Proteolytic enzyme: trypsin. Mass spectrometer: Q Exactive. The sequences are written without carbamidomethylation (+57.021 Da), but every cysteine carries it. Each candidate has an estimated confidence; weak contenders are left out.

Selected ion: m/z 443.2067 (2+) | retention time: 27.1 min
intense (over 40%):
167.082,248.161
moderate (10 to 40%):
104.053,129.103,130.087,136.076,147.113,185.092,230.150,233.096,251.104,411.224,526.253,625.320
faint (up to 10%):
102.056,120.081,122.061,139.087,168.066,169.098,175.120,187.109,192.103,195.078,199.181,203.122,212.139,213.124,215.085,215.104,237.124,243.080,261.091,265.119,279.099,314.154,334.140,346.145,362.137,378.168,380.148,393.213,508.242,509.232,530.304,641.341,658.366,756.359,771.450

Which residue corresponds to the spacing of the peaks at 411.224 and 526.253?
Gap of 115.029 observed, consistent with residue mass 115.027 for aspartate (D).

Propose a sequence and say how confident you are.
EMVDYTK
Match confidence: near certain, 99%

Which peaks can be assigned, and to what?
- 147.113: y1
- 248.161: y2
- 411.224: y3
- 526.253: y4
- 625.320: y5
- 756.359: y6
- 261.091: b2
- 129.103: y1-H2O
- 130.087: y1-NH3
- 230.150: y2-H2O
- 393.213: y3-H2O
- 508.242: y4-H2O
- 243.080: b2-H2O
- 102.056: a1
- 233.096: a2
- 187.109: VD-CO internal
- 215.104: VD internal
- 237.124: YT-CO internal
- 251.104: DY-CO internal
- 265.119: YT internal
- 279.099: DY internal
- 346.145: MVD internal
- 362.137: DYT-H2O internal
- 378.168: VDY internal
- 380.148: DYT internal
- 104.053: imm M
- 136.076: imm Y

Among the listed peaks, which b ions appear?
b2.